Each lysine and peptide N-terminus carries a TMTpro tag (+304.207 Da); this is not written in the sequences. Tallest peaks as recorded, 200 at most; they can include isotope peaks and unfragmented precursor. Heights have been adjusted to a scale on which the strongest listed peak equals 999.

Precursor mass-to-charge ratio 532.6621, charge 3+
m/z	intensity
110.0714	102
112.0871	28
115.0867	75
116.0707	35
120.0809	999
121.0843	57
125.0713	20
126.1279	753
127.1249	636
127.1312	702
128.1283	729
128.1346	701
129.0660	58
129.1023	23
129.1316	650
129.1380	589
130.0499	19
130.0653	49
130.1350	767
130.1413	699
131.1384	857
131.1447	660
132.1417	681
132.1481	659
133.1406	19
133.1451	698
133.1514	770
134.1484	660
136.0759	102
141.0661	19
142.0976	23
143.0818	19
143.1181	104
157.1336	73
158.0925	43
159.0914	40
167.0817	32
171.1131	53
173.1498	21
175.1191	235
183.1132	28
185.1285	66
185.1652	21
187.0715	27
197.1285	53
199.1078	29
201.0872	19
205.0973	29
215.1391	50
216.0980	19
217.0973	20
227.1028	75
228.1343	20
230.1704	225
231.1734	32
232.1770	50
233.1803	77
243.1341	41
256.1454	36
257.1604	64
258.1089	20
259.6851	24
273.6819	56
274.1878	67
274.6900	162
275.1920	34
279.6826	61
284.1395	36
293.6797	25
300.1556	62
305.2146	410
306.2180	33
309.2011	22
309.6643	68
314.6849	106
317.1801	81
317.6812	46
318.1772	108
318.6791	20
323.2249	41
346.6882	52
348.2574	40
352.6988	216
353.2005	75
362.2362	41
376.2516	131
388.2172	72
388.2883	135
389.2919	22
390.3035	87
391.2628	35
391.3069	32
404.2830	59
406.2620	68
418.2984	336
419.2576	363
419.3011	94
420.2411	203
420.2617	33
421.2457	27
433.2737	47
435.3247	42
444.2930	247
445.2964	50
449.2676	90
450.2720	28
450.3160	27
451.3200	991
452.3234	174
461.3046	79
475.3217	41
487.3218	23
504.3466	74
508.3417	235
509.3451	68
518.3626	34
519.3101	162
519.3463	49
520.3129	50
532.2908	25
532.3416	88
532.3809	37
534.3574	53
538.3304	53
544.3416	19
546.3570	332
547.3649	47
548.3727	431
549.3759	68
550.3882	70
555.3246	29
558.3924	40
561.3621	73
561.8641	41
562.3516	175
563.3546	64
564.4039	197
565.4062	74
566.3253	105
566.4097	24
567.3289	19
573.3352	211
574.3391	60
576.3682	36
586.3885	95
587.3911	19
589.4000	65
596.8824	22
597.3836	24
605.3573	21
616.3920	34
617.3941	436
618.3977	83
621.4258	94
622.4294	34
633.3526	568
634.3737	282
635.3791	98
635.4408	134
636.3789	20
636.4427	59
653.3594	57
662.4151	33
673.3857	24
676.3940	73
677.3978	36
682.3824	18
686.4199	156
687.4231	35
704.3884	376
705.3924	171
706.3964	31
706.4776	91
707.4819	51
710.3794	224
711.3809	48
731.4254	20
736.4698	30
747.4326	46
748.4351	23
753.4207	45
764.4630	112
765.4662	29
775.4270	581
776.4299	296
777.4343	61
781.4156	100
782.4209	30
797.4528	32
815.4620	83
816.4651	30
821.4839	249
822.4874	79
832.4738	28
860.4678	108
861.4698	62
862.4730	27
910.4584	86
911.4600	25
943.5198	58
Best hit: LQAFGLNPK
Estimated confidence: 0.99
Chemical formula: C62[13C]14H124N14[15N]4O18 | Calculated mass: 1594.9692 Da | Error: -3.0 ppm | Matched intensity: 58% | Cleavages seen: 8 of 8 | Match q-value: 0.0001 | Protein: Protein KRI1 homolog (KRI1, Q8N9T8) | Location: 674-682 | Organism: Homo sapiens | Observed mass: 1594.964 Da | Order taken from the database: none
Ions assigned:
| m/z | ion |
|---|---|
| 451.3200 | y1 |
| 548.3727 | y2 |
| 274.6900 | y2++ |
| 662.4151 | y3 |
| 418.2984 | b1 |
| 546.3570 | b2 |
| 617.3941 | b3 |
| 764.4630 | b4 |
| 821.4839 | b5 |
| 747.4326 | b4-NH3 |
| 390.3035 | a1 |
| 518.3626 | a2 |
| 589.4000 | a3 |
| 736.4698 | a4 |
| 120.0809 | imm(F) |
| 305.2146 | tag ion |
| 126.1279 | reporter |
| 127.1249 | reporter |
| 127.1312 | reporter |
| 128.1283 | reporter |
| 128.1346 | reporter |
| 129.1316 | reporter |
| 129.1380 | reporter |
| 130.1350 | reporter |
| 130.1413 | reporter |
| 131.1384 | reporter |
| 131.1447 | reporter |
| 132.1417 | reporter |
| 132.1481 | reporter |
| 133.1406 | reporter |
| 133.1451 | reporter |
| 133.1514 | reporter |
| 134.1484 | reporter |
| 121.0843 | imm(F) iso1 |
| 275.1920 | y2++ iso1 |
| 306.2180 | tag ion iso1 |
| 391.3069 | a1 iso1 |
| 419.3011 | b1 iso1 |
| 452.3234 | y1 iso1 |
| 547.3649 | b2 iso1 |
| 549.3759 | y2 iso1 |
| 618.3977 | b3 iso1 |
| 748.4351 | b4-NH3 iso1 |
| 765.4662 | b4 iso1 |
| 822.4874 | b5 iso1 |

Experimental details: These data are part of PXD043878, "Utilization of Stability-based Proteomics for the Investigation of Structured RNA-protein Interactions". The sample was prepared from Homo sapiens. Conditions of this sample: strain: LNCaP; material: nuclear lysate. Peptides were produced with trypsin as the protease. Fragmentation by HCD; spectra measured on Orbitrap Exploris 480.